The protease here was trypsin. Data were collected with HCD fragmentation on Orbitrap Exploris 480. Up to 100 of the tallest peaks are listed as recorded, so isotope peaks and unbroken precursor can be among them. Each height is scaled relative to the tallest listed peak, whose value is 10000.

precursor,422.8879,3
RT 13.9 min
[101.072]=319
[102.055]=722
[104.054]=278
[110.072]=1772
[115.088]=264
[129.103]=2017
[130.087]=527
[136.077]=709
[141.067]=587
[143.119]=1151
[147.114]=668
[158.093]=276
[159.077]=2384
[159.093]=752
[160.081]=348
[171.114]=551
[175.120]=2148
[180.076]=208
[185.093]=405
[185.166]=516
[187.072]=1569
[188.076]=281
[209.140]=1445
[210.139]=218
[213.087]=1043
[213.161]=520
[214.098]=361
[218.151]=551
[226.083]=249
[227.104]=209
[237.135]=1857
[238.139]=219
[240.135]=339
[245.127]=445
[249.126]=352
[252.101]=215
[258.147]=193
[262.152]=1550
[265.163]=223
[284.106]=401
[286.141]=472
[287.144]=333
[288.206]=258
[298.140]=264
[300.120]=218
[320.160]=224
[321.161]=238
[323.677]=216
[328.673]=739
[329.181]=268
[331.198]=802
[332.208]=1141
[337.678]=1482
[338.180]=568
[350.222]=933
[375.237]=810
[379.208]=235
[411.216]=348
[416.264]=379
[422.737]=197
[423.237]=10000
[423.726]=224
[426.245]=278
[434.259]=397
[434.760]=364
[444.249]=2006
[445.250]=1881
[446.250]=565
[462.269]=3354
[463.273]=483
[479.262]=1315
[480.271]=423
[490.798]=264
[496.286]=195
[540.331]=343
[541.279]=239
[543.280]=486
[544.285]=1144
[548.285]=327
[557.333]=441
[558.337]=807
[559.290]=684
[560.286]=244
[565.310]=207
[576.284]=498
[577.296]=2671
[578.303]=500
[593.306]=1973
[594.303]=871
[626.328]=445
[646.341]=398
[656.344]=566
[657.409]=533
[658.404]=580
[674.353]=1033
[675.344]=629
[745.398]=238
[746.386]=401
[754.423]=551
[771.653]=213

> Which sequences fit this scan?
HVLENPDSISR
P(correct): 99%

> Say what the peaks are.
462.27: y4 | 577.30: y5 | 175.12: y1 | 593.31: b5 | 237.14: b2 | 110.07: imm H | 262.15: y2 | 337.68: y6^2 | 209.14: a2 | 479.26: b4 | 332.21: b3-18 | 213.09: int. PD | 674.35: y6 | 350.22: b3 | 375.24: y3 | 328.67: y6-18^2 | 102.06: imm E | 559.29: y5-18 | 338.18: y6^2 iso1 | 656.34: y6-18 | 213.16: int. VL | 185.17: int. VL-28 | 578.30: y5 iso1 | 576.28: b5-17 | 463.27: y4 iso1 | 245.13: y2-17 | 185.09: int. PD-28 | 240.14: b4^2 | 158.09: y1-17 | 238.14: b2 iso1 | 300.12: int. PDS | 565.31: a5

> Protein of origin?
Flotillin-like protein FloA (floA, A0A6N7IP33, Desulfofundulus thermobenzoicus), residues 193 to 203; it is shared, with other genes numbering 1.

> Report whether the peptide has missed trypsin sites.
None.